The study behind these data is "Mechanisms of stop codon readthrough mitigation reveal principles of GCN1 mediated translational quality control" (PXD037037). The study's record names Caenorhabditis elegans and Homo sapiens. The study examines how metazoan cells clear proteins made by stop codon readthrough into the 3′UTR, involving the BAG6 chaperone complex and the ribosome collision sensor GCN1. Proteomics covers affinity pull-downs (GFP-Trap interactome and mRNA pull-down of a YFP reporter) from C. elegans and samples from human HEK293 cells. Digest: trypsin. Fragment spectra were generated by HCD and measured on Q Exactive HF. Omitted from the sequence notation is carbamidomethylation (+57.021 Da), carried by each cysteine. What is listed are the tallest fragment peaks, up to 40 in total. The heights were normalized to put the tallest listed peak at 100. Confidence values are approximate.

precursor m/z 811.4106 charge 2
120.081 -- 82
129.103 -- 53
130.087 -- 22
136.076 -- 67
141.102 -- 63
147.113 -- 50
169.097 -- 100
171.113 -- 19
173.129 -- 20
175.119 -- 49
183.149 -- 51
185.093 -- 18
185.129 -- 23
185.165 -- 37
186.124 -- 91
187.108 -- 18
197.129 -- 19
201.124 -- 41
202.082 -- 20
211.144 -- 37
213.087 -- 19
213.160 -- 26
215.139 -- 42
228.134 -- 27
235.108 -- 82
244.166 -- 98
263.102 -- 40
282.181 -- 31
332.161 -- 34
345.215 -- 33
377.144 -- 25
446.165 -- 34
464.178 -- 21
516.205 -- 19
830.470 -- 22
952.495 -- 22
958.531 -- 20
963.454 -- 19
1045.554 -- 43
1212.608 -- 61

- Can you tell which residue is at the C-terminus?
  It is lysine (K).

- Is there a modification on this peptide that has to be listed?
  No, none.

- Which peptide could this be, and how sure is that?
  DFNSLSQGDLSLTPK (0.99)

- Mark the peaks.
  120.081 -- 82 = immonium F
129.103 -- 53 = y(1)-H2O
130.087 -- 22 = y(1)-NH3
136.076 -- 67 = ?
141.102 -- 63 = ?
147.113 -- 50 = y(1)
169.097 -- 100 = ?
171.113 -- 19 = ?
173.129 -- 20 = ?
175.119 -- 49 = ?
183.149 -- 51 = ?
185.093 -- 18 = ?
185.129 -- 23 = ?
185.165 -- 37 = ?
186.124 -- 91 = ?
187.108 -- 18 = ?
197.129 -- 19 = ?
201.124 -- 41 = ?
202.082 -- 20 = ?
211.144 -- 37 = ?
213.087 -- 19 = ?
213.160 -- 26 = ?
215.139 -- 42 = ?
228.134 -- 27 = ?
235.108 -- 82 = a(2)
244.166 -- 98 = y(2)
263.102 -- 40 = b(2)
282.181 -- 31 = ?
332.161 -- 34 = ?
345.215 -- 33 = y(3)
377.144 -- 25 = b(3)
446.165 -- 34 = b(4)-H2O
464.178 -- 21 = b(4)
516.205 -- 19 = ?
830.470 -- 22 = y(8)
952.495 -- 22 = ?
958.531 -- 20 = y(9)
963.454 -- 19 = ?
1045.554 -- 43 = y(10)
1212.608 -- 61 = ?

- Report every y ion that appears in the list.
  y1, y2, y3, y8, y9 and y10.